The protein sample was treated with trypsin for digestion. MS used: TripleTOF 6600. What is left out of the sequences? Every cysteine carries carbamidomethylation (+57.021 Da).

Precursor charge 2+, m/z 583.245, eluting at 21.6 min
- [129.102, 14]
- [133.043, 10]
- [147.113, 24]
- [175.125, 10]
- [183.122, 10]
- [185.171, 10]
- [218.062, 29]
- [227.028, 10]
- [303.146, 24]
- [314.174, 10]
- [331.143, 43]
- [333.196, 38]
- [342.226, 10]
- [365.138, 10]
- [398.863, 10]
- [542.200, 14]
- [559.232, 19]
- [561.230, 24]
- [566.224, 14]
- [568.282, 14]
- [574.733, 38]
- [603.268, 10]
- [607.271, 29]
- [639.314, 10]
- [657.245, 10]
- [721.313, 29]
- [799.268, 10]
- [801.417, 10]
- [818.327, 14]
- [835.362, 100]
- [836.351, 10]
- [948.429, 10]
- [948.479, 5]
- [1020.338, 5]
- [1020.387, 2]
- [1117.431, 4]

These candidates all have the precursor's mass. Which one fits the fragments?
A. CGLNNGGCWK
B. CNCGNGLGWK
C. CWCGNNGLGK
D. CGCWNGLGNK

Choose A, CGLNNGGCWK. Count of matched b and y ions: 9 for A, 2 for B, 1 for C and 3 for D.

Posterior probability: 99%
Labelled peaks:
| m/z | ion |
|---|---|
| 147.11 | y1 |
| 333.20 | y2 |
| 607.27 | y5 |
| 721.31 | y6 |
| 835.36 | y7 |
| 948.43 | y8 |
| 218.06 | b2 |
| 331.14 | b3 |
| 559.23 | b5 |
| 129.10 | y1-H2O |
| 818.33 | y7-NH3 |
| 542.20 | b5-NH3 |
| 133.04 | a1 |
| 303.15 | a3 |
| 574.73 | prec-NH3^2 |